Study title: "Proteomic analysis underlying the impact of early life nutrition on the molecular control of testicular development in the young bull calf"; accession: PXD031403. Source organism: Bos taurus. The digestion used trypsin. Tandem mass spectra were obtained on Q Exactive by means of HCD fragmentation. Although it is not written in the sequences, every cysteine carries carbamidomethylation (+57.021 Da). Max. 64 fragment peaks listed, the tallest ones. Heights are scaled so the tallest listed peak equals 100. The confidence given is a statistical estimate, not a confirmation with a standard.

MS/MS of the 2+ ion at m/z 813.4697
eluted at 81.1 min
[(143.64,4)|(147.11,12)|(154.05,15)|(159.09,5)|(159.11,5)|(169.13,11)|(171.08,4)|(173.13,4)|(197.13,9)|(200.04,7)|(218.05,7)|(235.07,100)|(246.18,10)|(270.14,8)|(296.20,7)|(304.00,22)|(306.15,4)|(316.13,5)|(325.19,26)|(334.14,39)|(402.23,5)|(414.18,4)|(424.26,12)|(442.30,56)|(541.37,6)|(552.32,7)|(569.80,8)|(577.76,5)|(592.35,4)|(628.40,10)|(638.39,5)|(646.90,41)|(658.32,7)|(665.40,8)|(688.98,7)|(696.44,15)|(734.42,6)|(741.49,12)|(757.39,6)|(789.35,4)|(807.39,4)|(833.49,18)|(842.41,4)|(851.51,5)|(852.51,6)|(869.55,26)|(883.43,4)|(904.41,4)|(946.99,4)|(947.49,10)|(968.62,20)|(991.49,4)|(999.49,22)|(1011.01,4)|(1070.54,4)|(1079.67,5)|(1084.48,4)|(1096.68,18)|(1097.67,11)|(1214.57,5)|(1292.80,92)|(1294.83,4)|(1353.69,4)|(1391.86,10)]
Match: SM[Oxidation]VPVQVQLSVPVVK (0.99)
Modified residues: oxidation on M2 | Formula: C73H128N18O21S | Calculated mass: 1624.9222 Da | Mass error: +1.6 ppm | Measured neutral mass: 1624.925 Da | Order taken from the database: S1-M2, P4-Q6, P12-V13
Labelled peaks: y1 = 147.11, int VP-CO = 169.13, b2-CH4SO = 171.08, int VP = 197.13, b2 = 235.07, y2 = 246.18, b3-CH4SO = 270.14, int VPV = 296.20, a3 = 306.15, b3-H2O = 316.13, int PVQ = 325.19, b3 = 334.14, int VPVQ = 424.26, y4 = 442.30, y5 = 541.37, int PVQVQ = 552.32, y6 = 628.40, y12-NH3++ = 638.39, y12++ = 646.90, b6 = 658.32, int PVQVQL = 665.40, y13++ = 696.44, y7 = 741.49, b7 = 757.39, y8-NH3 = 852.51, y8 = 869.55, y9 = 968.62, y12 = 1292.80, y13 = 1391.86